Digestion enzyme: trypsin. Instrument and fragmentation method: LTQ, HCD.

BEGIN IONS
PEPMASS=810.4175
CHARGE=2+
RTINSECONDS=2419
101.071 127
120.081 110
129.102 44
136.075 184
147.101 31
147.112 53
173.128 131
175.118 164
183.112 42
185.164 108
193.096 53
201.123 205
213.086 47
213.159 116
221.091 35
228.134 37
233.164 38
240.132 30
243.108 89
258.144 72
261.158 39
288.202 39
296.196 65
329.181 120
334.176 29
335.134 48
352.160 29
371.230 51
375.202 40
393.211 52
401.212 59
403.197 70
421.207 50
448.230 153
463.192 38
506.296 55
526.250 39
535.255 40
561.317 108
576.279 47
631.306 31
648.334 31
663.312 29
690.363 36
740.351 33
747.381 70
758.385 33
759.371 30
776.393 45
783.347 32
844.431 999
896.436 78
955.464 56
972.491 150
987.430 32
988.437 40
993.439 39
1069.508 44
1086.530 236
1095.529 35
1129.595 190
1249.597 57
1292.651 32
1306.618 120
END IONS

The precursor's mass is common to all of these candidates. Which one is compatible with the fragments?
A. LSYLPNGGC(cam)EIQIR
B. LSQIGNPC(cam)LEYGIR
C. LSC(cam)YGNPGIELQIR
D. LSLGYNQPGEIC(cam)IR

LSLGYNQPGEIC(cam)IR, labeled D. The b and y ions that match come to 3 for A, 4 for B, 3 for C and 15 for D.

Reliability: near certain, 99%
Ions assigned: 844.431 -> y7 | 1086.530 -> y9 | 201.123 -> b2 | 136.075 -> immonium Y | 175.118 -> y1 | 448.230 -> y3 | 972.491 -> y8 | 173.128 -> a2 | 101.071 -> immonium Q | 1306.618 -> y11 | 561.317 -> y4 | 243.108 -> internal-NQ | 258.144 -> internal-SLG | 747.381 -> y6 | 296.196 -> b3-H2O | 1249.597 -> y10 | 955.464 -> y8-NH3 | 193.096 -> internal-GY-CO | 371.230 -> b4 | 421.207 -> internal-SLGY | 335.134 -> internal-GYN | 776.393 -> b7 | 1069.508 -> y9-NH3 | 183.112 -> b2-H2O | 535.255 -> y9-NH3²⁺ | 288.202 -> y2 | 463.192 -> internal-GYNQ | 690.363 -> y5 | 221.091 -> internal-GY | 758.385 -> b7-H2O | 631.306 -> b6-NH3 | 648.334 -> b6 | 240.132 -> internal-SLG-H2O | 759.371 -> b7-NH3 | 334.176 -> internal-LGY